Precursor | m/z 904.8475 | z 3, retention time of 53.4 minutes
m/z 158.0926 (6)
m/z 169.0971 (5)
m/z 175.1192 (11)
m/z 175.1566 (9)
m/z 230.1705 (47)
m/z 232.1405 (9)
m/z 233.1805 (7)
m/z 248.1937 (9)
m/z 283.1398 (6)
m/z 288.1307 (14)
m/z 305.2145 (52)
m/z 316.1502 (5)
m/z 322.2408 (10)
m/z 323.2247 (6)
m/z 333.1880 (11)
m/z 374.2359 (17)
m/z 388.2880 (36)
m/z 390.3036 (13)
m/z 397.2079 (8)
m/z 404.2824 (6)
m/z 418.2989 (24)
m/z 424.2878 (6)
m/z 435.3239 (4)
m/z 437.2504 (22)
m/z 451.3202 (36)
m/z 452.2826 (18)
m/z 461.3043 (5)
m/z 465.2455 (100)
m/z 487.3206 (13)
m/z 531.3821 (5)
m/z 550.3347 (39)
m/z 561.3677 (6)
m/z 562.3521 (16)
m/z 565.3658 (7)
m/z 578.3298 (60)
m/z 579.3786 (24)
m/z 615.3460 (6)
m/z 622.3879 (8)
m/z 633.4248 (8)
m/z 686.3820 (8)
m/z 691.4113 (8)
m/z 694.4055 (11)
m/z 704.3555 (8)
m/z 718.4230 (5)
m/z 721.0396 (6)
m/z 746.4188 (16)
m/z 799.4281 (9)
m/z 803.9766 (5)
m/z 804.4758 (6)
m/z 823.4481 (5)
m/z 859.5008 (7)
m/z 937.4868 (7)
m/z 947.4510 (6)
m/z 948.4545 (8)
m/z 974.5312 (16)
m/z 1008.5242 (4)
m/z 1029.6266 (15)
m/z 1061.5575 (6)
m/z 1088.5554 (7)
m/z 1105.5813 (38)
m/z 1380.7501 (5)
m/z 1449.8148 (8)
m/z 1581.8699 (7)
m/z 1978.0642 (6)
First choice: (+304.21)-C(+57.02)IPALDSLK(+304.21)PANEDQK(+304.21) with an M+1 precursor [fairly high, 90%]
PTMs: a TMTpro tag on the N-terminus, carbamidomethylation on C1, a TMTpro tag on K9 and a TMTpro tag on K16 | Chemical formula: C100[13C]21H202N24[15N]6O36S | Calculated monoisotopic mass: 2710.5145 Da | Measured neutral mass: 2711.521 Da (M+1 peak) | Stretches of unproven order: P3-A4, L8-K9
Peaks accounted for: y1+ (451.3202), y2+ (579.3786), y3+ (694.4055), y4+ (823.4481), y5+ (937.4868), y6+ (1008.5242), y7+ (1105.5813), b1+ (465.2455), b2+ (578.3298), b4+ (746.4188), b5+ (859.5008), b6+ (974.5312), b7+ (1061.5575), b9++ (803.9766), y2-H2O+ (561.3677), y2-NH3+ (562.3521), y7-NH3+ (1088.5554), a1+ (437.2504), a2+ (550.3347), a4+ (718.4230), internal PA (169.0971), internal PAN (283.1398), internal LDS (316.1502), internal PALD (397.2079), internal SLK(+304.21) (633.4248), cleaved tag (305.2145), b9++ M+1 (804.4758)

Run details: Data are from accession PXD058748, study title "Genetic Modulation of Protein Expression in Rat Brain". Origin (species): Rattus norvegicus. Sample details: material: whole brain. Digestion of the proteins employed trypsin. The measurements used Orbitrap Fusion as the mass spectrometer and HCD for fragmentation.